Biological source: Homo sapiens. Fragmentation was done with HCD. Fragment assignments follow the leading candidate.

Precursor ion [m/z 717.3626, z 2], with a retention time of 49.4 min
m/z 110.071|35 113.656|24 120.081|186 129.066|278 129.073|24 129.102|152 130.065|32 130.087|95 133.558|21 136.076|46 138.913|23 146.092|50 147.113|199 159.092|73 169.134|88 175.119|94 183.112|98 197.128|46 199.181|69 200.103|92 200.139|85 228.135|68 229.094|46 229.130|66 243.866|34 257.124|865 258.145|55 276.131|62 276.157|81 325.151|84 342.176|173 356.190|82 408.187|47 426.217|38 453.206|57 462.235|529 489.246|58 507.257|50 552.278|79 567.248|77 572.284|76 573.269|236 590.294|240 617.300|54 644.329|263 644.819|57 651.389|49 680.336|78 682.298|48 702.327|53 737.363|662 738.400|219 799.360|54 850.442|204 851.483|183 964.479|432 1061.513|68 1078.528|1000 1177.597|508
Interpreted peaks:
- 120.081: imm. F
- 129.066: b2+
- 129.102: y1-H2O+
- 130.087: y1-NH3+
- 147.113: y1+
- 159.092: imm. W
- 200.103: AQ internal
- 200.139: QV-CO internal
- 228.135: QV internal
- 229.094: NN internal
- 229.130: a3+
- 257.124: b3+
- 258.145: y2-H2O+
- 276.157: y2+
- 342.176: QVN internal
- 356.190: b4+
- 453.206: b5-NH3+
- 462.235: y3+
- 489.246: NNLF internal
- 567.248: b6-NH3+
- 572.284: y4-H2O+
- 573.269: y4-NH3+
- 590.294: y4+
- 644.329: y10-H2O++
- 644.819: y10-NH3++
- 680.336: b7-NH3+
- 737.363: y5+
- 850.442: y6+
- 964.479: y7+
- 1061.513: y8-NH3+
- 1078.528: y8+
- 1177.597: y9+
Rank 1: GAQVNNLFQWEK
P(correct): 0.99
Molecular formula: C65H96N18O19
Error: +0.5 ppm
Share of listed intensity explained: 81%
Bond coverage: 10 of 11
Taxon: Homo sapiens
Neutral mass: 1432.711 Da